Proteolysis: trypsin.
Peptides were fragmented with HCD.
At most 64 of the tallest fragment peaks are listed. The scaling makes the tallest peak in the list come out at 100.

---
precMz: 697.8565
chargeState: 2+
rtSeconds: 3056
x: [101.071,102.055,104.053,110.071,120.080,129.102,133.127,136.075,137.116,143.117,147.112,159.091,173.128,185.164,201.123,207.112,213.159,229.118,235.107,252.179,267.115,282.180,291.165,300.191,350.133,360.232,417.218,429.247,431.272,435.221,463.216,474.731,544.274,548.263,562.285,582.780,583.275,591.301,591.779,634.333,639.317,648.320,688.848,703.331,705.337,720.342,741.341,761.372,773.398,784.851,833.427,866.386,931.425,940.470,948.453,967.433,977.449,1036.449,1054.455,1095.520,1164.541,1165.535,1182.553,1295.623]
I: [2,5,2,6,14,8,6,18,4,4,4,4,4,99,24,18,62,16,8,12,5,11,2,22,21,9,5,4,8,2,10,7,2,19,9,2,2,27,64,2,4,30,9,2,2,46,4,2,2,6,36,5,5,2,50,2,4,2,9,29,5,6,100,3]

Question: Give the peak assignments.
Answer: 147.11 y1+ +K; 360.23 y3+ +GR; 431.27 y4+ +A; 591.30 y5+ +C[+57.0215]; 720.34 y6+ +E; 833.43 y7+ +I; 417.22 y7++; 948.45 y8+ +D; 474.73 y8++; 1095.52 y9+ +F; 548.26 y9++; 1182.55 y10+ +S; 591.78 y10++; 648.32 y11++ +L; 213.16 b2+ +VL; 300.19 b3+ +S; 562.29 b5+ +FD; 129.10 y1-H2O+; 931.43 y8-NH3+; 1164.54 y10-H2O+; 1165.54 y10-NH3+; 582.78 y10-H2O++; 639.32 y11-H2O++; 282.18 b3-H2O+; 429.25 b4-H2O+; 544.27 b5-H2O+; 185.16 a2+; 688.85 precursor-H2O++; 173.13 int(LS-CO); 201.12 int(LS); 207.11 int(SF-CO); 229.12 int(DI); 235.11 int(SF); 350.13 int(SFD); 463.22 int(LSFD); 102.06 imm E; 120.08 imm F

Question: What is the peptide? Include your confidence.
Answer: VLSFDIEC[+57.0215]AGRK
Chance of being right: 99%